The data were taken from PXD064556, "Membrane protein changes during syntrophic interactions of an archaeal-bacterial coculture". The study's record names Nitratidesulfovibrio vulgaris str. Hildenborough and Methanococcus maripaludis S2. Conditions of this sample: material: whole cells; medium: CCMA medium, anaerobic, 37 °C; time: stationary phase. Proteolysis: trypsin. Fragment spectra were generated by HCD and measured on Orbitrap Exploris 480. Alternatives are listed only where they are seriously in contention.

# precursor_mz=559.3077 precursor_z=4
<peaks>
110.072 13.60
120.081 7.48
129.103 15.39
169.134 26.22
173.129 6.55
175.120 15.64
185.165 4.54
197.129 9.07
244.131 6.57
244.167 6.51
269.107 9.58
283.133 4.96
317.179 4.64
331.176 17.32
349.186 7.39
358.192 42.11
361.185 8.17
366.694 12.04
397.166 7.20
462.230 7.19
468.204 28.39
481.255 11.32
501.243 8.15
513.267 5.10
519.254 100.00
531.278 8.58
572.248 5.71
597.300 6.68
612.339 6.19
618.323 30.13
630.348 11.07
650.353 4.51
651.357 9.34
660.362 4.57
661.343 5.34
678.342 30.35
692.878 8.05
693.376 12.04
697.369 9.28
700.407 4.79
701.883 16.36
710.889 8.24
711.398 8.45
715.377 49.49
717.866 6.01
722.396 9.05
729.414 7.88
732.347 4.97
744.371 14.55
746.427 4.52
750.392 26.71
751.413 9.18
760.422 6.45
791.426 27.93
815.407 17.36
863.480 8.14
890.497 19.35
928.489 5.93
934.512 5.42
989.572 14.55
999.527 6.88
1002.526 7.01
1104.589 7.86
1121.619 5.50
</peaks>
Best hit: HMQAPLIVVDKSTVPVGTADR (99%)
PTMs: none; Formula: C97H164N28O30S; Error: +5.7 ppm; Matched intensity: 66%; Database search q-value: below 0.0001; Protein match: UDP-glucose 6-dehydrogenase (ugd, Q72AT3); Protein positions: 109-129; Residues the ladder does not order: H1-M2, A19-D20
Annotated peaks:
- imm H, 110.072
- int(VP-CO), 169.134
- y1+, 175.120
- int(VP), 197.129
- int(DK), 244.131
- b2+, 269.107
- b5++, 283.133
- y7-H2O++, 349.186
- y7++, 358.192
- y3+, 361.185
- b3+, 397.166
- y4+, 462.230
- b4+, 468.204
- y5-H2O+, 501.243
- y5+, 519.254
- y6+, 618.323
- b12-H2O++, 651.357
- b12++, 660.362
- b6+, 678.342
- y7-H2O+, 697.369
- b13-H2O++, 701.883
- b13++, 710.889
- y7+, 715.377
- y14++, 722.396
- b14-H2O++, 751.413
- b14++, 760.422
- b7+, 791.426
- b8+, 890.497
- b9+, 989.572
- y10+, 1002.526
- b10+, 1104.589